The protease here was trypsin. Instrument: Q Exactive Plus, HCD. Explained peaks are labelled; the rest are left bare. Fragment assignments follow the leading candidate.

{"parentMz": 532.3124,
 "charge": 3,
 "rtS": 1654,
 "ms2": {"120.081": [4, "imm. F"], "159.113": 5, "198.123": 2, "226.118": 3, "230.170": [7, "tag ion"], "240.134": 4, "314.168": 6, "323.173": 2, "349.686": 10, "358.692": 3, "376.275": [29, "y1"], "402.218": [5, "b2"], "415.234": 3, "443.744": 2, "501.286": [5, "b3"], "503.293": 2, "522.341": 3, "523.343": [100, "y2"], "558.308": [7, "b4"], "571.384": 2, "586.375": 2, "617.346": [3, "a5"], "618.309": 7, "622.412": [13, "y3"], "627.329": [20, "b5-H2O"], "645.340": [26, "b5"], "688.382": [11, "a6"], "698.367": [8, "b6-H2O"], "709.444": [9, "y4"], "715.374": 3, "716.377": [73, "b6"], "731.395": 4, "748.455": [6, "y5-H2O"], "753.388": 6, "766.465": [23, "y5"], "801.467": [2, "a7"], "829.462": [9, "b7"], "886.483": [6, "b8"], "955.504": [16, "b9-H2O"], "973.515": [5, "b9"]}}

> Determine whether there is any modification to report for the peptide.
Yes, a TMT 6/10/11-plex tag on the N-terminus and a TMT 6/10/11-plex tag on K12.

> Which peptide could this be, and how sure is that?
(+229.16)-GDVGSALGSVFK(+229.16) (99%)

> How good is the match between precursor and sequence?
The deviation from the calculated m/z of 532.3117 is +1.4 ppm.

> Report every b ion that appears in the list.
b2, b3, b4, b5, b6, b7, b8 and b9.

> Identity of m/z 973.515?
m/z 973.515 is b9: the first 9 residues (GDVGSALGS), charge 1+.